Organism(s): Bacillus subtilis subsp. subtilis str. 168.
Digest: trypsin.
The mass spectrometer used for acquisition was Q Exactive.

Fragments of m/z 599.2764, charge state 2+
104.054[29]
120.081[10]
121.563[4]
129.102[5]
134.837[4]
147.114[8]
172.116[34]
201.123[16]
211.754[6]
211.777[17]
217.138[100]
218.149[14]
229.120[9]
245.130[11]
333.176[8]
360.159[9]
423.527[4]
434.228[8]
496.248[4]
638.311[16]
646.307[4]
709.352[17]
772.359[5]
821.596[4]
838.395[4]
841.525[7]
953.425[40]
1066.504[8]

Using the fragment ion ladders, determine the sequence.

The precursor sits at m/z 599.2764 with charge 2+, so the neutral mass is 1196.538 Da.

y series, reading in from the C-terminus, initial value water plus a proton (19.018):
y1 147.114: +128.096 = K
y2 218.149: +71.035 = A
y3 333.176: +115.027 = D
y4 434.228: +101.052 = T
y6 638.311: +204.083 = a mass that would fit F + G
y7 709.352: +71.041 = A
y8 838.395: +129.043 = E
y9 953.425: +115.030 = D
y10 1066.504: +113.079 = L/I
From the end of the y ladder to the whole peptide (MH+): 131.04 = M

b series, read from the N-terminus, starting from a proton (1.007):
b2 245.130: +244.123 = a mass that would fit F + P, or L/I + M
b3 360.159: +115.029 = D

Combined: MLDEA{204.083}TDAK. These steps give only the mass of each gap. Any L could be I.

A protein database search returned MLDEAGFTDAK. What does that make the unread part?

GF weighs 204.090, for the gap of 204.083.
Calculated mass 1196.538 Da; observed 1196.538 Da.

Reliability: firm
Fragment matches: 104.054 Imm-M, 120.081 Imm-F, 129.102 y1-H2O, 147.114 y1, 201.123 y2-NH3, 217.138 a2, 218.149 y2, 229.120 int LD, 245.130 b2, 333.176 y3, 360.159 b3, 434.228 y4, 638.311 y6, 709.352 y7, 838.395 y8, 953.425 y9, 1066.504 y10